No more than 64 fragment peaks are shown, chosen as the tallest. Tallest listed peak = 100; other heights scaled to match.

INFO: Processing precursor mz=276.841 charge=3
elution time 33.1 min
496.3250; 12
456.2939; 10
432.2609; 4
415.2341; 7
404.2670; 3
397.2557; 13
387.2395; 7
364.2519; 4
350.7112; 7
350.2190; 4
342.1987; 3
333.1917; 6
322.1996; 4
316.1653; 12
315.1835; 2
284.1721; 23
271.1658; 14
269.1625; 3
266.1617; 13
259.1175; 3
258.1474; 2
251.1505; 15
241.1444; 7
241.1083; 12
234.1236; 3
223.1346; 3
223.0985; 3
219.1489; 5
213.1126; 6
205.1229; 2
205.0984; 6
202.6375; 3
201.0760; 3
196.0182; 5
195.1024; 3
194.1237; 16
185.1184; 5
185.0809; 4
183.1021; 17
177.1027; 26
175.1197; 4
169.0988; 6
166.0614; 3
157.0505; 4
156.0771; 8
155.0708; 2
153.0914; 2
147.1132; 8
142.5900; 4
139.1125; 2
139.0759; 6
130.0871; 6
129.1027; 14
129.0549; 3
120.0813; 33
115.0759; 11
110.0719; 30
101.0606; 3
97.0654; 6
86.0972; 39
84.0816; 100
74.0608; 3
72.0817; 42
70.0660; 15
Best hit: KGFVLHK - very high, 99%
PTMs: none | Explained intensity: 70% | Backbone bonds with an ion: 6 of 6 | Species: Homo sapiens | Order not fixed by the main ion series: none
Interpreted peaks:
496.3250; 12 <y4>
456.2939; 10 <?>
432.2609; 4 <b4>
415.2341; 7 <b4-NH3>
404.2670; 3 <a4>
397.2557; 13 <y3>
387.2395; 7 <?>
364.2519; 4 <?>
350.7112; 7 <y6++>
350.2190; 4 <int. VLH>
342.1987; 3 <y6-NH3++>
333.1917; 6 <b3>
322.1996; 4 <y5++>
316.1653; 12 <b3-NH3>
315.1835; 2 <b3-H2O>
284.1721; 23 <y2>
271.1658; 14 <parent-NH3+++>
269.1625; 3 <?>
266.1617; 13 <y2-H2O>
259.1175; 3 <?>
258.1474; 2 <?>
251.1505; 15 <int. LH>
241.1444; 7 <?>
241.1083; 12 <?>
234.1236; 3 <?>
223.1346; 3 <?>
223.0985; 3 <?>
219.1489; 5 <?>
213.1126; 6 <?>
205.1229; 2 <?>
205.0984; 6 <int. GF>
202.6375; 3 <?>
201.0760; 3 <?>
196.0182; 5 <?>
195.1024; 3 <?>
194.1237; 16 <?>
185.1184; 5 <?>
185.0809; 4 <?>
183.1021; 17 <?>
177.1027; 26 <int. GF-CO>
175.1197; 4 <?>
169.0988; 6 <b2-NH3>
166.0614; 3 <?>
157.0505; 4 <?>
156.0771; 8 <?>
155.0708; 2 <?>
153.0914; 2 <?>
147.1132; 8 <y1>
142.5900; 4 <y2++>
139.1125; 2 <?>
139.0759; 6 <?>
130.0871; 6 <y1-NH3>
129.1027; 14 <y1-H2O>
129.0549; 3 <?>
120.0813; 33 <F immonium>
115.0759; 11 <?>
110.0719; 30 <H immonium>
101.0606; 3 <?>
97.0654; 6 <?>
86.0972; 39 <L/I immonium>
84.0816; 100 <K-NH3 immonium>
74.0608; 3 <y1++>
72.0817; 42 <V immonium>
70.0660; 15 <?>

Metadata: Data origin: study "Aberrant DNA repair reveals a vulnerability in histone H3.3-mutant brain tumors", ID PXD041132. Source organism: Homo sapiens. Cleaved with trypsin. Data were collected with HCD fragmentation on Q Exactive HF.